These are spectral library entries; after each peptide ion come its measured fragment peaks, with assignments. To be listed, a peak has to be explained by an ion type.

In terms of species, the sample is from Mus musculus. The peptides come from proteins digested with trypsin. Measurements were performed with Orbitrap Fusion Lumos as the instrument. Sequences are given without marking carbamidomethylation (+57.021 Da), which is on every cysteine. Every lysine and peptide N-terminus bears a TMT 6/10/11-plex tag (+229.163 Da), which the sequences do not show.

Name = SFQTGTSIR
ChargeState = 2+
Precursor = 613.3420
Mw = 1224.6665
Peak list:
moz 120.081, ab 31, id imm F; moz 158.093, ab 74, id y_1-NH3; moz 175.119, ab 250, id y_1; moz 230.171, ab 999, id whole tag; moz 289.208, ab 61, id a_1
moz 317.203, ab 84, id b_1; moz 436.277, ab 39, id a_2; moz 464.271, ab 31, id b_2; moz 564.337, ab 28, id a_3; moz 592.330, ab 78, id b_3
moz 750.400, ab 64, id b_5; moz 823.453, ab 27, id a_6; moz 851.448, ab 31, id b_6; moz 909.475, ab 32, id y_8; moz 920.469, ab 39, id b_7-H2O
END
Posterior probability: 95%

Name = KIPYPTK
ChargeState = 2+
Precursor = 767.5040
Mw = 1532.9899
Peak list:
moz 230.171, ab 999, id whole tag; moz 261.124, ab 45, id PY internal; moz 376.276, ab 272, id y_1; moz 559.434, ab 197, id a_1; moz 574.377, ab 558, id y_3
moz 587.429, ab 776, id b_1; moz 672.518, ab 144, id a_2; moz 700.513, ab 239, id b_2; moz 737.440, ab 85, id y_4; moz 834.493, ab 366, id y_5
moz 932.633, ab 96, id a_4; moz 947.578, ab 60, id y_6; moz 960.631, ab 118, id b_4
END
Posterior probability: 98%

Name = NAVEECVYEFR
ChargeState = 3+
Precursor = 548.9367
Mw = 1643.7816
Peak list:
moz 120.081, ab 170, id imm F; moz 133.043, ab 314, id imm C(cam); moz 136.076, ab 287, id imm Y; moz 158.093, ab 149, id y_1-NH3; moz 175.119, ab 396, id y_1
moz 230.170, ab 133, id whole tag; moz 231.098, ab 35, id EE-CO internal; moz 232.112, ab 139, id CV-CO internal; moz 235.144, ab 55, id VY-CO internal; moz 241.082, ab 126, id EE-H2O internal
moz 259.093, ab 59, id EE internal; moz 260.106, ab 39, id CV internal; moz 263.139, ab 33, id VY internal; moz 265.119, ab 80, id YE-CO internal; moz 293.113, ab 109, id YE internal
moz 305.161, ab 145, id y_2-NH3; moz 316.219, ab 52, id a_1; moz 322.188, ab 575, id y_2; moz 344.213, ab 333, id b_1; moz 387.256, ab 264, id a_2
moz 415.251, ab 999, id b_2; moz 433.219, ab 46, id y_3-H2O; moz 434.203, ab 33, id y_3-NH3; moz 451.230, ab 164, id y_3; moz 486.324, ab 160, id a_3
moz 514.319, ab 672, id b_3; moz 597.266, ab 58, id y_4-NH3; moz 614.294, ab 612, id y_4; moz 615.366, ab 78, id a_4; moz 643.362, ab 586, id b_4
moz 713.362, ab 312, id y_5; moz 744.410, ab 96, id a_5; moz 772.404, ab 301, id b_5; moz 873.393, ab 187, id y_6; moz 904.439, ab 75, id a_6
moz 932.436, ab 74, id b_6; moz 1002.437, ab 75, id y_7; moz 1131.478, ab 42, id y_8
END
Posterior probability: 99%

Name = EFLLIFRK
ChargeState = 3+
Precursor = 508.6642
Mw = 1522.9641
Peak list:
moz 120.081, ab 390, id imm F; moz 230.171, ab 999, id whole tag; moz 331.219, ab 49, id a_1; moz 340.227, ab 35, id y_3^2; moz 359.214, ab 143, id b_1
moz 374.245, ab 38, id FLL internal; moz 376.277, ab 367, id y_1; moz 506.283, ab 221, id b_2; moz 515.352, ab 88, id y_2-NH3; moz 574.855, ab 42, id b_7^2
moz 583.387, ab 63, id y_7^2; moz 591.373, ab 57, id a_3; moz 619.367, ab 434, id b_3; moz 662.421, ab 274, id y_3-NH3; moz 704.457, ab 29, id a_4
moz 732.452, ab 342, id b_4; moz 775.504, ab 92, id y_4-NH3; moz 845.535, ab 72, id b_5; moz 888.588, ab 37, id y_5-NH3
END
Posterior probability: 98%